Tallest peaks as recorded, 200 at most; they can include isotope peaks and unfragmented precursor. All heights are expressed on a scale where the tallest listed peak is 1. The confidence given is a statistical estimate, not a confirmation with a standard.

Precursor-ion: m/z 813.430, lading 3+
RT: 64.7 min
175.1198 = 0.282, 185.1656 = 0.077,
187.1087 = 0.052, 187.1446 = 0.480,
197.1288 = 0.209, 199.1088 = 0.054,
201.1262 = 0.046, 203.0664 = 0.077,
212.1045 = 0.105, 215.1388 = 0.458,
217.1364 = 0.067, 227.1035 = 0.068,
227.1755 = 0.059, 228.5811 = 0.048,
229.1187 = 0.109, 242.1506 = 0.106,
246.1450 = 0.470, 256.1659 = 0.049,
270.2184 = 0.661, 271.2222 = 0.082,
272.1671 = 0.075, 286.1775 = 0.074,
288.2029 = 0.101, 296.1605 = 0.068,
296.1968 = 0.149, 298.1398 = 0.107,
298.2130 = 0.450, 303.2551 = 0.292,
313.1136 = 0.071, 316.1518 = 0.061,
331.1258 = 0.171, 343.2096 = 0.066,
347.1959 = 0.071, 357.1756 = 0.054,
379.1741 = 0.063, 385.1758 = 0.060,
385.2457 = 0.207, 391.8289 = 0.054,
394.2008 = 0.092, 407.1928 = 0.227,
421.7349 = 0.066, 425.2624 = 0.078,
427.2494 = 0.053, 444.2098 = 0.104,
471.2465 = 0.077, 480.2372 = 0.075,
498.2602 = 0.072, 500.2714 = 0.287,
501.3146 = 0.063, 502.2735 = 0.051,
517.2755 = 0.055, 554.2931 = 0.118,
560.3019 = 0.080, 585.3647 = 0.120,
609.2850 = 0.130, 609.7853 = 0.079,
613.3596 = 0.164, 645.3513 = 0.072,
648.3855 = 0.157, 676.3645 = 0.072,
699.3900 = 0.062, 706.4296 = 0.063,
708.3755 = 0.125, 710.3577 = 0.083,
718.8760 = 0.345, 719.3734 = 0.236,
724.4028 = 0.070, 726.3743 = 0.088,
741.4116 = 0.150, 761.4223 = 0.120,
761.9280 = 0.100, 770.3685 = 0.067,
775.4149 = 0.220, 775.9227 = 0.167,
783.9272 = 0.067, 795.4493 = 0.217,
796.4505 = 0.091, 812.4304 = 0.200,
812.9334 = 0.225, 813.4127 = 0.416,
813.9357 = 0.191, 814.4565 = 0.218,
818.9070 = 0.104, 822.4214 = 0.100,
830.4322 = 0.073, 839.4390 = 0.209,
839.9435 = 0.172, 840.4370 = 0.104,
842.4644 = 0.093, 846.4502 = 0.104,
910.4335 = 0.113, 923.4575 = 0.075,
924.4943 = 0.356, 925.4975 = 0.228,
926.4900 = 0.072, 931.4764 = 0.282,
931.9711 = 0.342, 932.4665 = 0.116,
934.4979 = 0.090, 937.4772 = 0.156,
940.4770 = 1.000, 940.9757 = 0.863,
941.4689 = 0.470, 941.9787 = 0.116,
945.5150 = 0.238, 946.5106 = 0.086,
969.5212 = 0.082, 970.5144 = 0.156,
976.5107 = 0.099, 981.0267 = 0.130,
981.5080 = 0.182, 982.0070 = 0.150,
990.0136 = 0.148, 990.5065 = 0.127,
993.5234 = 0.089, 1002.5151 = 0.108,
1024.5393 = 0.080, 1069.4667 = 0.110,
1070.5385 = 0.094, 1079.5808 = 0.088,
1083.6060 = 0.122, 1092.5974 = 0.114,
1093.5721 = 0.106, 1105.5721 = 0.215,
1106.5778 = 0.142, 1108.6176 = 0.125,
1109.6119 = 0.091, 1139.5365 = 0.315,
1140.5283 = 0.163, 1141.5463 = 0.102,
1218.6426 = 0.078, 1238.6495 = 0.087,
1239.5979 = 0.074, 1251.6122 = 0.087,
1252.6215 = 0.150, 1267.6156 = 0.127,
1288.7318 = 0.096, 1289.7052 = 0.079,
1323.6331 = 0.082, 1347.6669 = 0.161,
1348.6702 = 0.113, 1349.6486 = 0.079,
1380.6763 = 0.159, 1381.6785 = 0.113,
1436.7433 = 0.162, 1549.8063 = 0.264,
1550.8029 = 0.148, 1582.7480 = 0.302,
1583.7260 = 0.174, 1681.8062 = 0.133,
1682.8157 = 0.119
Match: K[Propionyl]LSDLQTQLSHEIQSDVLTIN (medium); alternatively [Propionyl]-KLSDLQTQLSHEIQSDVLTIN (very low)
These differ only in where the modification sits.
From protein: DNA-directed RNA polymerase II subunit RPB3 (POLR2C, P19387) | Protein positions: 255-275 | Precursor neutral mass: 2437.268 Da
Annotated peaks, taking the likeliest candidate: 246.15 [y2], 347.20 [y3], 298.21 [b2], 385.25 [b3], 500.27 [b4], 613.36 [b5], 741.41 [b6], 842.46 [b7], 421.73 [b7 2+], 970.51 [b8], 1083.61 [b9], 1436.74 [b12], 718.88 [b12 2+], 1549.81 [b13], 775.41 [b13 2+], 839.44 [b14 2+], 940.48 [b16 2+], 990.01 [b17 2+], 229.12 [y2-NH3], 1251.61 [y11-NH3], 726.37 [y13-NH3 2+], 645.35 [b11-H2O 2+], 710.36 [b12-NH3 2+], 830.43 [b14-H2O 2+], 931.48 [b16-H2O 2+], 981.51 [b17-NH3 2+], 270.22 [a2], 585.36 [a5], 298.14 [int(LSD-H2O)], 313.11 [int(QSD-H2O)], 316.15 [int(LSD)], 331.13 [int(QSD)], 357.18 [int(DLQ)], 444.21 [int(SDLQ)], 271.22 [a2 isotope], 719.37 [b12 2+ isotope], 775.92 [b13 2+ isotope], 839.94 [b14 2+ isotope], 931.97 [b16-H2O 2+ isotope], 932.47 [b16-H2O 2+ 2nd isotope], 940.98 [b16 2+ isotope], 941.47 [b16 2+ 2nd isotope], 941.98 [b16 2+ 3rd isotope], 982.01 [b17-NH3 2+ isotope], 990.51 [b17 2+ isotope], 1550.80 [b13 isotope]

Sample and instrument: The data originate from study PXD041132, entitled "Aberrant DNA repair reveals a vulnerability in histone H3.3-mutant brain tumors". Sample source (organism): Homo sapiens. Recorded for this sample: strain: U2OS; material: cells (histone gel bands from total extract). Digestion protease: trypsin. Fragmentation: HCD; instrument: Q Exactive HF.